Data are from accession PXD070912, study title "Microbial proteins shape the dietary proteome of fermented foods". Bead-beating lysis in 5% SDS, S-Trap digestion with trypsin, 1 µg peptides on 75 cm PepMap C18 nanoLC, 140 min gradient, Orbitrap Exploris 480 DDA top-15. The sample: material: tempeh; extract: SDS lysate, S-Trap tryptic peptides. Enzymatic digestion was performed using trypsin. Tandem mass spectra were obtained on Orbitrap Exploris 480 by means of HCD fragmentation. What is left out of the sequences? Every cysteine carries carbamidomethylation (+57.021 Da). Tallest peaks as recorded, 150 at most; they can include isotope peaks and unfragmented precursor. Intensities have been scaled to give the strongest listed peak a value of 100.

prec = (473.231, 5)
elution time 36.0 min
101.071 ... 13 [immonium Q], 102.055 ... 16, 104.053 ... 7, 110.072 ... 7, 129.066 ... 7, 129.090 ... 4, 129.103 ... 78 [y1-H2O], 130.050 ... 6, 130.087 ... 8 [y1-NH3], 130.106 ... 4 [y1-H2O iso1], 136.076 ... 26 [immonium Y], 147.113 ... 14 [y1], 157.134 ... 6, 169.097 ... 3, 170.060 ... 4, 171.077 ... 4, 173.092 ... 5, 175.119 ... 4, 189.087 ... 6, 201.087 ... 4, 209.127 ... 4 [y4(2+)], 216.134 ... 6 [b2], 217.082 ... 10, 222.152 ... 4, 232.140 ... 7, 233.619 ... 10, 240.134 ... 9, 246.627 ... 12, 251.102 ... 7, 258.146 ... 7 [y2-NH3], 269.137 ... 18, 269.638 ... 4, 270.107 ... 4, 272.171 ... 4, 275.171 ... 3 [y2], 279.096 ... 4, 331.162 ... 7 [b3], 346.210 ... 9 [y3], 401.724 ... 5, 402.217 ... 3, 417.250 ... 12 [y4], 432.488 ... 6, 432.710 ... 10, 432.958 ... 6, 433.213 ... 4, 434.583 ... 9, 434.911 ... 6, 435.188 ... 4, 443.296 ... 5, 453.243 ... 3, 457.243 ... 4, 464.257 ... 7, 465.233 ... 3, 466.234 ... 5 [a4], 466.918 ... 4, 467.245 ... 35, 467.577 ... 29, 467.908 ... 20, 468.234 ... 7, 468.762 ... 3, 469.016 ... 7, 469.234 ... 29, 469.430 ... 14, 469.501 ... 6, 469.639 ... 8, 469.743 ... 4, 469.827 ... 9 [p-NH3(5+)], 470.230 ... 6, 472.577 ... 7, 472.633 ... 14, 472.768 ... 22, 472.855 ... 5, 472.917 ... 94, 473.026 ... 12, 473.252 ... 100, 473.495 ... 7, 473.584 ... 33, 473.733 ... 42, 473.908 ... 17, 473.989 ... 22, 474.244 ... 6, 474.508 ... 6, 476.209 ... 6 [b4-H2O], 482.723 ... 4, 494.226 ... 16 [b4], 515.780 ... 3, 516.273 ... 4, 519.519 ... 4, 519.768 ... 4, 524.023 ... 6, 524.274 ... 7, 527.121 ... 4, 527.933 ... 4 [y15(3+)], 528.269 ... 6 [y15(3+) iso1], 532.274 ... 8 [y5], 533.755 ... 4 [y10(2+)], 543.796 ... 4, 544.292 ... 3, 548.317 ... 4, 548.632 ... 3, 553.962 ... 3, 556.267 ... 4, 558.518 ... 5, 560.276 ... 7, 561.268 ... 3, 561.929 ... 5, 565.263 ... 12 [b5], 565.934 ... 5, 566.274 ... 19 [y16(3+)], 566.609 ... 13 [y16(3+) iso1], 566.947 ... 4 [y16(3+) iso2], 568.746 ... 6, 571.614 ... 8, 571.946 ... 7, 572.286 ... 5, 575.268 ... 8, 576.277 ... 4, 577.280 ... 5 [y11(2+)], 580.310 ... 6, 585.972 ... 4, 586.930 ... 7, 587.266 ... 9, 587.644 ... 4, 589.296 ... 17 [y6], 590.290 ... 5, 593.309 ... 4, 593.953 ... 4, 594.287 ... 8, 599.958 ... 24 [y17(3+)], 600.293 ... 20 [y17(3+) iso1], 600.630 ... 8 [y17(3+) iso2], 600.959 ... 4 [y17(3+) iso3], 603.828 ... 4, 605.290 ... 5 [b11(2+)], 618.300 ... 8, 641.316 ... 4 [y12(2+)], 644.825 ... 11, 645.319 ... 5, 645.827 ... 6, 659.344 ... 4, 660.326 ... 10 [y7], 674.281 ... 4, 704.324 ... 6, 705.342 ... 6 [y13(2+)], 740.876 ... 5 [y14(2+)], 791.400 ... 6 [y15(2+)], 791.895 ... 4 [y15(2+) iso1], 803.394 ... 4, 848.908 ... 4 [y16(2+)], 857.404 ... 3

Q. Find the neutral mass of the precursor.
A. 2361.119 Da = 5 × (m/z − 1.00728).

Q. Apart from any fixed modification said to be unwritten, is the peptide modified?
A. The answer is no.

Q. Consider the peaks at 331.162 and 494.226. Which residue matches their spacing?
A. Gap 163.064: tyrosine (Y), residue mass 163.063.

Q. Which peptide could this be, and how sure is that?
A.
#1 SKDYATDTAQKSKDYAGDAAQK: 99%